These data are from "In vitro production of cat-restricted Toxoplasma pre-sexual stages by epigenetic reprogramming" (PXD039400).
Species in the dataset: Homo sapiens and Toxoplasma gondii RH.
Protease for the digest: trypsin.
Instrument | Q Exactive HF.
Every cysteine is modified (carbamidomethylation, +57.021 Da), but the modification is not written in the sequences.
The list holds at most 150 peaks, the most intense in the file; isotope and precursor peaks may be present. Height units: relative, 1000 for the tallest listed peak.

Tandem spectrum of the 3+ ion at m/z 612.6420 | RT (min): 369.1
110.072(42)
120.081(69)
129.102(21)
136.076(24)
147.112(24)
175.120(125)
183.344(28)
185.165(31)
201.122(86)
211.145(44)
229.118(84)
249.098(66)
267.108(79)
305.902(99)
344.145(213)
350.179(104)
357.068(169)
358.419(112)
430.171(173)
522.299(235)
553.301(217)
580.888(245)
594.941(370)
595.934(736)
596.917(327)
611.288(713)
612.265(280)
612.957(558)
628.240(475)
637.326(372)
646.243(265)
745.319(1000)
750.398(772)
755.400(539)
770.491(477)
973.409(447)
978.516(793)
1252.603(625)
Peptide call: EHYSEVLDLLDDLFK, probability 99%
Monoisotopic mass: 1834.8989 Da
Precursor error: +2.9 ppm
Explained intensity: 47%
Cleavages seen: 10 of 14
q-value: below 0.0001
Protein: aspartate--tRNA ligase (BN1205_046930, V4ZGI5)
Taxon: Toxoplasma gondii
Measured neutral mass: 1834.904 Da
Order not fixed by the main ion series: E1-H2, S4-E5, D12-F14
Peak assignments: 745.319 [b(6)], 978.516 [y(8)], 750.398 [y(6)], 628.240 [b(5)-H2O], 973.409 [b(8)], 637.326 [y(5)], 646.243 [b(5)], 522.299 [y(4)], 344.145 [internal LDD], 430.171 [b(3)], 201.122 [internal EV-CO], 229.118 [internal EV], 267.108 [b(2)], 120.081 [Imm-F], 249.098 [b(2)-H2O], 110.072 [Imm-H], 147.112 [y(1)], 136.076 [Imm-Y], 129.102 [y(1)-H2O]